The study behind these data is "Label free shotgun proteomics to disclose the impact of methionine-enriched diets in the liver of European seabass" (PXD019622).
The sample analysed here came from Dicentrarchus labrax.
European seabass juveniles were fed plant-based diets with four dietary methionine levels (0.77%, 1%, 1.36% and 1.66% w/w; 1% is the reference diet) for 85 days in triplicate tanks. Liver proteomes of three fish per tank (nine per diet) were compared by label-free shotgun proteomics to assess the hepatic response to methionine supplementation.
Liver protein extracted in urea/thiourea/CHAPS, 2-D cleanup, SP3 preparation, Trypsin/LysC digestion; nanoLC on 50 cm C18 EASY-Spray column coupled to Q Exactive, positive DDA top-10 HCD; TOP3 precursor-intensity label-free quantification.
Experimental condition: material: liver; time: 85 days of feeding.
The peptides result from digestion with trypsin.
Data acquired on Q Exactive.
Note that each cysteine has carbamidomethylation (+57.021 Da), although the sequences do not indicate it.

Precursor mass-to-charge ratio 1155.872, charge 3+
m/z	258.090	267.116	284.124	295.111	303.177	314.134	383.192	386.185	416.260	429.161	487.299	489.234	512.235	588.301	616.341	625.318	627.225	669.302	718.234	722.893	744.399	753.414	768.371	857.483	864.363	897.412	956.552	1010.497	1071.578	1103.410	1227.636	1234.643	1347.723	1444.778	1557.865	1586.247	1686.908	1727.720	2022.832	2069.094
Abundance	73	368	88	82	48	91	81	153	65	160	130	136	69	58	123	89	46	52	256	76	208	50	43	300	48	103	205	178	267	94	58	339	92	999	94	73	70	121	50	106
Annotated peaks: 303.177 y2; 416.260 y3; 487.299 y4; 616.341 y5; 744.399 y6; 857.483 y7; 956.552 y8; 1071.578 y9; 1234.643 y10; 1347.723 y11; 1444.778 y12; 722.893 y12^2; 1557.865 y13; 1686.908 y14; 2069.094 y18; 1227.636 y21^2; 1586.247 y27^2; 295.111 b2; 267.116 a2; 258.090 internal-PC; 284.124 internal-PGE; 314.134 internal-PTD; 383.192 internal-PGEV; 386.185 internal-PCK; 429.161 internal-PTDD; 489.234 internal-PLYD; 512.235 internal-PGEVE; 588.301 internal-PLYDV; 625.318 internal-PGEVEL; 669.302 internal-PCKPGE; 718.234 internal-PTDDCE
Call: MYPTDDCEPCKPGEVELPLYDVIQEALQR
How sure: 99%
Competing matches: -
Modifications: only the fixed ones | Chemical formula: C150H233N37O51S3 | Monoisotopic mass: 3464.5938 Da | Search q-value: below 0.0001 | Source protein: Glycogen debranching enzyme (agla, A0A8C4D837) | Protein's organism: Dicentrarchus labrax